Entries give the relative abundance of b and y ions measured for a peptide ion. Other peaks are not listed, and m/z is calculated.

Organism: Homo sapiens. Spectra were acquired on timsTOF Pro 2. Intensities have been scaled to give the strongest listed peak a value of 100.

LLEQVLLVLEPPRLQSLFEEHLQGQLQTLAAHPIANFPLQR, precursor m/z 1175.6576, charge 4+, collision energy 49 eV
356.2180[19] b3
528.3035[47] y9++
583.3450[34] b5
632.3515[78] y11++
696.4291[17] b6
908.5815[71] b8
988.0472[76] y18++
1021.6656[42] b9
1052.0765[24] y19++
1055.5996[81] y9
1150.7081[100] b10
1177.1481[81] y21++
1242.6967[41] b21++
1334.7328[36] y12

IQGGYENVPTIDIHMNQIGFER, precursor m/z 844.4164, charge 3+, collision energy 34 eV
242.1499[52] b2
299.1714[100] b3
356.1928[44] b4
508.2514[44] y4
519.2562[39] b5
566.2719[35] y9++
621.3355[47] y5
622.8138[72] y10++
648.2988[40] b6
680.3273[31] y11++
736.8694[49] y12++
749.3940[36] y6
762.3417[18] b7
787.3932[71] y13++
835.9196[35] y14++
861.4101[42] b8
863.4370[8] y7
885.4538[17] y15++
942.4753[59] y16++
955.9569[60] b17++
994.4775[35] y8
1006.9966[29] y17++
1131.5364[9] y9
1145.5497[63] y20++
1287.6216[21] b12
1359.6473[38] y11
1670.8319[8] y14

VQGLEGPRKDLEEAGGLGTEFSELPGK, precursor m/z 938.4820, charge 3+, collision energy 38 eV
204.1343[79] y2
228.1343[78] b2
285.1557[28] b3
301.1870[51] y3
414.2711[69] y4
483.2800[14] b9++
527.2824[27] b5
543.3137[13] y5
630.3457[50] y6
661.8568[32] b12++
761.8967[67] b14++
790.4073[44] b15++
818.9181[100] b16++
875.4601[76] b17++
903.9709[29] b18++
1007.5044[46] y9
1019.0160[64] b20++
1064.5259[29] y10
1115.5712[28] y21++
1144.0819[51] y22++
1177.6100[13] y11
1200.5875[69] b23++
1208.6031[91] y23++
1234.6313[31] y12
1257.1295[56] b24++
1265.1451[53] y24++
1291.6528[28] y13
1293.6559[28] y25++
1322.7063[42] b12
1362.6899[13] y14
1451.7489[59] b13
1491.7325[38] y15
1579.8075[13] b15

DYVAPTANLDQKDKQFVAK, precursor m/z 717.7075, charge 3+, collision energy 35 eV
279.0975[33] b2
317.2183[11] y3
378.1660[69] b3
449.2031[34] b4
464.2867[5] y4
592.3453[10] y5
603.8275[5] y10++
717.3910[30] y12++
718.3406[10] b7
720.4403[5] y6
803.4334[13] y14++
835.4672[5] y7
851.9598[100] y15++
887.4783[34] y16++
937.0125[9] y17++
963.5622[5] y8
1091.6207[10] y9
1206.6477[20] y10
1433.7747[5] y12

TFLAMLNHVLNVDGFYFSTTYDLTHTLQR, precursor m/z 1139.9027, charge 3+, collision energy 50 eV
416.2616[65] y3
433.2445[52] b4
434.7536[24] y7++
517.3093[28] y4
564.2850[13] b5
624.3226[26] y10++
627.8368[39] b11++
654.3682[54] y5
677.3691[11] b6
677.3710[45] b12++
718.3624[45] y12++
755.4159[51] y6
763.3952[67] b14++
791.8967[28] y13++
836.9294[100] b15++
868.4999[23] y7
873.4283[51] y14++
928.4709[27] b8
983.5269[28] y8
991.9953[54] b17++
1035.5114[39] b18++
1140.6234[50] b10
1146.5902[13] y9
1196.0845[50] y20++
1245.6187[41] y21++
1247.6379[12] y10
1254.6664[12] b11
1314.1481[65] y22++
1348.6855[32] y11
1353.7347[23] b12
1371.1696[12] y23++
1435.7175[42] y12
1451.1995[13] b25++
1468.7617[55] b13
1672.8516[26] b15

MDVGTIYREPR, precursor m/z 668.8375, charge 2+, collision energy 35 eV
272.1717[100] y2
346.1431[14] b3
504.2122[30] b5
720.3787[93] y5
936.4608[46] b8
991.5320[78] y8
1065.5034[49] b9

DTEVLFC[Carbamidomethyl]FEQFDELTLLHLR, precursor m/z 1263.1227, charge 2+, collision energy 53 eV
425.2619[100] y3
558.2770[54] b5
865.3760[95] b7
1109.6313[95] y9
1384.7583[29] y11
1513.8009[29] y12

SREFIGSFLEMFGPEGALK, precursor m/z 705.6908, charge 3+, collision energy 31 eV
244.1404[36] b2
331.2340[53] y3
388.2554[47] y4
517.2980[17] y5
519.2744[72] b9++
520.2514[100] b4
583.7957[19] b10++
614.3508[69] y6
633.3355[88] b5
671.3723[84] y7
777.3890[83] b7
818.4407[45] y8
924.4574[17] b8
949.4811[20] y9
1166.5841[47] b10
1297.6245[41] b11

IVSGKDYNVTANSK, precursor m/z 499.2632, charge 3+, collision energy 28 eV
234.1448[20] y2
300.1918[15] b3
348.1877[8] y3
419.2249[33] y4
520.2725[31] y5
570.2882[57] y10++
619.3409[8] y6
642.3149[100] y12++
691.8492[8] y13++
733.3839[38] y7
763.3985[14] b7
896.4472[24] y8
1011.4742[23] y9
1283.6227[27] y12